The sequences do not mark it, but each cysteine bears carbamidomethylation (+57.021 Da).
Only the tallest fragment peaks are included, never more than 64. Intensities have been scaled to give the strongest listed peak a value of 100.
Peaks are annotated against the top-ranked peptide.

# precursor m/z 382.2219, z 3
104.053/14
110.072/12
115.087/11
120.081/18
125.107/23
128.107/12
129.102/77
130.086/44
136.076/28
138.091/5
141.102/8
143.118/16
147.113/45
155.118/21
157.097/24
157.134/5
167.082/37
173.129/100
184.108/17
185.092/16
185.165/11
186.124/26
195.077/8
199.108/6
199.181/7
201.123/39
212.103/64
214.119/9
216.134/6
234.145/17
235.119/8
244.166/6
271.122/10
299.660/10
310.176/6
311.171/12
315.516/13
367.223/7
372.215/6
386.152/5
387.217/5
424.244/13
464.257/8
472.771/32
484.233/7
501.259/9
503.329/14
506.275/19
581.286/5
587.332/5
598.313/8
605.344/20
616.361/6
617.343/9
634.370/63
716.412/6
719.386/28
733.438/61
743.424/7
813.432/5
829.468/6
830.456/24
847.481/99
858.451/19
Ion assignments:
147.11  y1 +K
234.15  y2 +S
503.33  y4 +RI
634.37  y5 +M
733.44  y6 +V
367.22  y6++
847.48  y7 +N
424.24  y7++
472.77  y8++ +P
315.52  y8+++
201.12  b2 +LS
129.10  y1-H2O
130.09  y1-NH3
216.13  y2-H2O
616.36  y5-H2O
617.34  y5-NH3
716.41  y6-NH3
829.47  y7-H2O
830.46  y7-NH3
464.26  y8-NH3++
173.13  a2
157.10  internal SP-CO
167.08  internal SP-H2O
184.11  internal PN-CO
185.09  internal SP
186.12  internal NV-CO
212.10  internal PN
214.12  internal NV
311.17  internal PNV
387.22  internal VMR
501.26  internal NVMR
598.31  internal PNVMR
104.05  immonium M
Best candidate: LSPNVMRISK
How sure: 99%
PTMs: none; Error: +0.4 ppm; From protein: Enoyl-CoA delta isomerase 3, peroxisomal (Eci3, Q78JN3); Position in protein: 261-270

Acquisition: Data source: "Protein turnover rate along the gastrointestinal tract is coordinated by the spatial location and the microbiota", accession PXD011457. This sample is of Mus musculus origin. Sample conditions: fraction: SAX fraction pH 11. Cleaved with trypsin. Tandem mass spectra were obtained by HCD.